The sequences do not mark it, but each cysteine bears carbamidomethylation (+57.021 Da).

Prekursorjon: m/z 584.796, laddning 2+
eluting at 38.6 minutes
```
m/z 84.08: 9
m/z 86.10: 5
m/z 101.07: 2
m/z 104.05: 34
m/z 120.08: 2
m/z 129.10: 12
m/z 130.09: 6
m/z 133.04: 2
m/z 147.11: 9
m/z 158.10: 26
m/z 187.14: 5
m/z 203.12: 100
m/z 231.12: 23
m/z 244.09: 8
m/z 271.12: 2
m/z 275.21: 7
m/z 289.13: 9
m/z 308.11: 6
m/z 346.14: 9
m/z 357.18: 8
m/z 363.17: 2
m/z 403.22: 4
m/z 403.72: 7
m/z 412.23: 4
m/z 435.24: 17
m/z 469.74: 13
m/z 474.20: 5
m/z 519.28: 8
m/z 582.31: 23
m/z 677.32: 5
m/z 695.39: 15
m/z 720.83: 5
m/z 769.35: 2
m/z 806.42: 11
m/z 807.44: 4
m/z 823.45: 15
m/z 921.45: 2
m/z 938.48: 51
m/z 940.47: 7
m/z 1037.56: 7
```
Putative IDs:
1) MVDQLFCKK (prob. 99%)
PTMs: only the fixed ones
Formula: C51H85N13O14S2
Share of listed intensity explained: 86%
Cleavages seen: 8 of 8
From protein: General transcription factor II-I (GTF2I, P78347)
Protein positions: 469-477
Species: Homo sapiens
Neutral mass: 1167.577 Da
Marked peaks:
mz,ion
84.08,imm K-NH3
86.10,imm L/I
101.07,imm Q
104.05,imm M
120.08,imm F
129.10,y1-H2O
130.09,y1-NH3
133.04,imm C(cam)
147.11,y1
203.12,a2
231.12,b2
244.09,internal-DQ
275.21,y2
289.13,internal-CK
308.11,internal-FC
346.14,b3
357.18,internal-DQL
403.72,y6-NH3^2+
412.23,y6^2+
435.24,y3
469.74,y7^2+
474.20,b4
519.28,y8^2+
582.31,y4
695.39,y5
806.42,y6-NH3
823.45,y6
921.45,y7-NH3
938.48,y7

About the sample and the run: Sample species: Homo sapiens. Recorded for this sample: strain: U2OS; treatment: hydroxyurea; time: 2 h; extract: His10-SUMO-2 conjugate purification (denaturing). Digest: trypsin. Method used for fragmentation: HCD.